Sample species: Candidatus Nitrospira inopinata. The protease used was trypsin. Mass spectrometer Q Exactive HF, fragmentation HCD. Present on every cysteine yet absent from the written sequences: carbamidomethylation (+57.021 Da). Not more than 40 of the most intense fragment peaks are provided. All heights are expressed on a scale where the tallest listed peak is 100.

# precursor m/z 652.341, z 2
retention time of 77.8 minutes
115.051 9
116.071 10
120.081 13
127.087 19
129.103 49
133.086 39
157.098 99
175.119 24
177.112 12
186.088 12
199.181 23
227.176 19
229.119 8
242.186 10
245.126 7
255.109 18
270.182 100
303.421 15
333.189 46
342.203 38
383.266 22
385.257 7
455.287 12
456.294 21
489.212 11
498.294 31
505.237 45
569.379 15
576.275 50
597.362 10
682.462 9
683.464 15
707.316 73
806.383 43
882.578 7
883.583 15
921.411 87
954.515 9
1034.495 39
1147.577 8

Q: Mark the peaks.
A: {"b2": 270.182, "b1": 157.098, "y9": 921.411, "y7": 707.316, "y6": 576.275, "a1": 129.103, "y3": 333.189, "y5": 505.237, "y8": 806.383, "y10": 1034.495, "int(LLD)": 342.203, "b4": 498.294, "y1": 175.119, "int(LL-CO)": 199.181, "b3": 383.266, "int(LL)": 227.176, "b5": 597.362, "a2": 242.186, "y11": 1147.577, "int(LD)": 229.119, "y2-NH3": 245.126}

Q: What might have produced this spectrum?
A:
* [Carbamyl]-LLLDVMAGDASR: 0.90

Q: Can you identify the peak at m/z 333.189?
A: mz=333.189; ion=y3; description=the last 3 residues (ASR), charge 1+

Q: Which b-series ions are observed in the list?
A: b1, b2, b3, b4 and b5.